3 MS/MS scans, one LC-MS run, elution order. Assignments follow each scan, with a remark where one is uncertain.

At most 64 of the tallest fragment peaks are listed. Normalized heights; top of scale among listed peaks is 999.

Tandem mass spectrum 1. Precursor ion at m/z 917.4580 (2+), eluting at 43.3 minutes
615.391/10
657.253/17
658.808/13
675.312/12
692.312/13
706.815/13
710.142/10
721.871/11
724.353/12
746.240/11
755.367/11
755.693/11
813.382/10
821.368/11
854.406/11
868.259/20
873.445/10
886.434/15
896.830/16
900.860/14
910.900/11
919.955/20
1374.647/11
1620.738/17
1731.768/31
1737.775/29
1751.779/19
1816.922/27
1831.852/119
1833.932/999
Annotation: none made
Top candidate: unknown

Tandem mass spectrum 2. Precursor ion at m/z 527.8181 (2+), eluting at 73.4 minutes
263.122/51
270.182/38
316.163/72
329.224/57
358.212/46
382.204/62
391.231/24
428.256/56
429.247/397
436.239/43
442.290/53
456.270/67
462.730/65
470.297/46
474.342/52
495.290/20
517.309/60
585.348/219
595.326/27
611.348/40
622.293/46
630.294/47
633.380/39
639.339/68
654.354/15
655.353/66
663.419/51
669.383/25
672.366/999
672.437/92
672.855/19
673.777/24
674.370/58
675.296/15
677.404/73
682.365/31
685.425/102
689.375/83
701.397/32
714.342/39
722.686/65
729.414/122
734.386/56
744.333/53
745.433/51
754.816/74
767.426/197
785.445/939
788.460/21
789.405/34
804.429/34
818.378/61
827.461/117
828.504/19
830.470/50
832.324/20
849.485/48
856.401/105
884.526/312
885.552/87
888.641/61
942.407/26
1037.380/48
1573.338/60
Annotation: none made
Top candidate: no confident match

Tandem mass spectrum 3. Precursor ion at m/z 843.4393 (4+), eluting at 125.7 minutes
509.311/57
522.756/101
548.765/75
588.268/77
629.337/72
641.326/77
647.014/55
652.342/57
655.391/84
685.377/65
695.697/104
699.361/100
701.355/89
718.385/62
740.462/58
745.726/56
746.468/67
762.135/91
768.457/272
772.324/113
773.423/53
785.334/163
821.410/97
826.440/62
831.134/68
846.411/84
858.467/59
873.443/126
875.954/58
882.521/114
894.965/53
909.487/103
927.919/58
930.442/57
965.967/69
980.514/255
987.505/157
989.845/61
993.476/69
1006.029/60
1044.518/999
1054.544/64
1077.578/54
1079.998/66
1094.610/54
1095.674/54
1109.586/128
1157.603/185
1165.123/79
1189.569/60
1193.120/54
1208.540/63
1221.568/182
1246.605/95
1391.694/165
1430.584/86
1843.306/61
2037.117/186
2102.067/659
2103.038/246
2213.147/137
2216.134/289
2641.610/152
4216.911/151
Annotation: none made
Top candidate: no confident match

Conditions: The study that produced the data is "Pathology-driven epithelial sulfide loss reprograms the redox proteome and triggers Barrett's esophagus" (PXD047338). The analysed material came from Homo sapiens. The sample: material: esophageal biopsy. The digest was prepared with trypsin. Spectrometer: timsTOF Pro 2.